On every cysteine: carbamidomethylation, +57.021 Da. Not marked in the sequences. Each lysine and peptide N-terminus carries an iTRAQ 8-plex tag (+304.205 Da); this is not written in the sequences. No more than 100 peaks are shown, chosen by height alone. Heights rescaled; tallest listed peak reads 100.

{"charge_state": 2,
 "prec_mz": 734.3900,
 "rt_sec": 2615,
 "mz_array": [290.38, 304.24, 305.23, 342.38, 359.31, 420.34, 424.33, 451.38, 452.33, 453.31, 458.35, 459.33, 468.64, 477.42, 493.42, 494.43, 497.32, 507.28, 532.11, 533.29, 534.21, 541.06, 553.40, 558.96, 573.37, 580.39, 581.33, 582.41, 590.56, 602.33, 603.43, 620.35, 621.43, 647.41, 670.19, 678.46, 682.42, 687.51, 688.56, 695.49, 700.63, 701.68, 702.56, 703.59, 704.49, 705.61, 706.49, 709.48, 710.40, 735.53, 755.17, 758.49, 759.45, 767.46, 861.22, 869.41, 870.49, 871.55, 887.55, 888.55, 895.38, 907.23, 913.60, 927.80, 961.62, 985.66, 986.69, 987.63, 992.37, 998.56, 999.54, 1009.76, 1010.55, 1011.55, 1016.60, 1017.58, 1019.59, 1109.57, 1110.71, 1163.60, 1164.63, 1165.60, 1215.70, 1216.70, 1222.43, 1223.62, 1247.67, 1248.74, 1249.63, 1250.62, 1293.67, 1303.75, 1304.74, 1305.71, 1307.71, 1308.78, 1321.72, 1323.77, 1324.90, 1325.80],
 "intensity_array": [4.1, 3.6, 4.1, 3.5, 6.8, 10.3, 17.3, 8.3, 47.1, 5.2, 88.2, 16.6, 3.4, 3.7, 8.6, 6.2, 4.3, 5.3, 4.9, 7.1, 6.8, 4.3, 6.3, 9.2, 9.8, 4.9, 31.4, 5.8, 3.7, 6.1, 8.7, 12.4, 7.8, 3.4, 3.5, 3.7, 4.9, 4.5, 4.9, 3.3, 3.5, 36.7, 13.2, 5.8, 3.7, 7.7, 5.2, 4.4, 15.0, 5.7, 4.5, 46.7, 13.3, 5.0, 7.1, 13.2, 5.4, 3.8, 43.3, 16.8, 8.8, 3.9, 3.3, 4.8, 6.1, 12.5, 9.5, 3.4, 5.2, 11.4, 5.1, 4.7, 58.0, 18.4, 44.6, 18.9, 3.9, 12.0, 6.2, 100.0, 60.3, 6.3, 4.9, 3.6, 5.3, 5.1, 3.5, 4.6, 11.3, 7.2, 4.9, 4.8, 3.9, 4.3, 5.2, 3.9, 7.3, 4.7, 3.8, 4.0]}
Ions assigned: y3 (359.31); a1 (424.33); b1 (452.33); b1 13C (453.31); y4 (458.35); y4 13C (459.33); a2 (553.40); y5 (573.37); b2 (581.33); b2 13C (582.41); a3 (682.42); y6 (701.68); y6 13C (702.56); b3 (710.40); y7 (758.49); y7 13C (759.45); b4 (767.46); y8-H2O (869.41); y8 (887.55); y8 13C (888.55); b5 (895.38); y9-H2O (998.56); b6 (1010.55); b6 13C (1011.55); y9 (1016.60); y9 13C (1017.58); b7 (1109.57); b7 13C (1110.71); b9 (1293.67)
Peptide: FEEGQDVLAR [99%]
Modifications: only the fixed ones
Intensity explained: 54%
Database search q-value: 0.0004
Protein match: Metal response element binding transcription factor 2 (Mtf2, A0ABK0LFS0)
Location: 46-55
Precursor neutral mass: 1466.765 Da
Order not fixed by the main ion series: L8-A9

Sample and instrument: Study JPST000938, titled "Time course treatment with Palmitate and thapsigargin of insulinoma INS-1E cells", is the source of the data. Source species: Rattus rattus. Recorded for this sample: material: INS-1E insulinoma cells; strain: INS-1E. The peptides result from digestion with trypsin. Instrument: LTQ Orbitrap Velos; fragmentation: CID. The fragment scans are low resolution (about ±0.5 m/z).